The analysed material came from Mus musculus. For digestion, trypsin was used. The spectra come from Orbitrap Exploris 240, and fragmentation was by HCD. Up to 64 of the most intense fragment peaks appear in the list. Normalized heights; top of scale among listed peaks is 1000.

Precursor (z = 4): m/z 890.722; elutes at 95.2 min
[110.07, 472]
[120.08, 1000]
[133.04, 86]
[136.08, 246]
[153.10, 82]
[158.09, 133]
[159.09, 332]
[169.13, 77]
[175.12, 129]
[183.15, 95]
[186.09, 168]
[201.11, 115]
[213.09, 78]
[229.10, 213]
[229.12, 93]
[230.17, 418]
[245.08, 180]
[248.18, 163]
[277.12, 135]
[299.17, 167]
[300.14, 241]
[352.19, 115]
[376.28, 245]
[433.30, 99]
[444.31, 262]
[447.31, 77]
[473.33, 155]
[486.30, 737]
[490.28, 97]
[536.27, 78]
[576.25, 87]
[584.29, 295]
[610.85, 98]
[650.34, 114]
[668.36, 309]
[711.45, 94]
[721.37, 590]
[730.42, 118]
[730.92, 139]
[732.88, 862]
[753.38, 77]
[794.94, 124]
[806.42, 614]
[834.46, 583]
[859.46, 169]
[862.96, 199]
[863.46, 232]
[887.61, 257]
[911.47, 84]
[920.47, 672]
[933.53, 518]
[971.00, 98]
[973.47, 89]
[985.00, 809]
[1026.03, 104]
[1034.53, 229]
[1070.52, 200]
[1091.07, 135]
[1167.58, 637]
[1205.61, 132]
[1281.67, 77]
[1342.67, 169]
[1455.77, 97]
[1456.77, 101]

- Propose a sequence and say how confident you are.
  (tmt)-DRHDLIAGIDEFLDEVIVLPPGEWDPTIR [0.99]

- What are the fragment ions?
  m/z 110.07: imm(H)
m/z 120.08: imm(F)
m/z 158.09: y(1)-NH3
m/z 159.09: imm(W)
m/z 175.12: y(1)
m/z 213.09: int. DP
m/z 229.12: int. DL
m/z 230.17: intact tag
m/z 245.08: int. DE
m/z 277.12: int. EF
m/z 486.30: y(4)
m/z 490.28: b(6) 2+
m/z 584.29: y(10) 2+
m/z 610.85: b(9) 2+
m/z 668.36: b(10) 2+
m/z 732.88: b(11) 2+
m/z 753.38: b(4)
m/z 806.42: b(12) 2+
m/z 862.96: b(13) 2+
m/z 863.46: b(13) 2+ isotope
m/z 911.47: b(14)-H2O 2+
m/z 920.47: b(14) 2+
m/z 973.47: y(8)
m/z 985.00: b(15) 2+
m/z 1034.53: b(16) 2+
m/z 1070.52: y(9)
m/z 1091.07: b(17) 2+
m/z 1167.58: y(10)

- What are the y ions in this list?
  y1, y4, y8, y9 and y10.

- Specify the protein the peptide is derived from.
  Electrogenic sodium bicarbonate cotransporter 1 (Slc4a4, O88343), residues 362 to 390.

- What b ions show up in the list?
  b4, b6, b9, b10, b11, b12, b13, b14, b15, b16 and b17.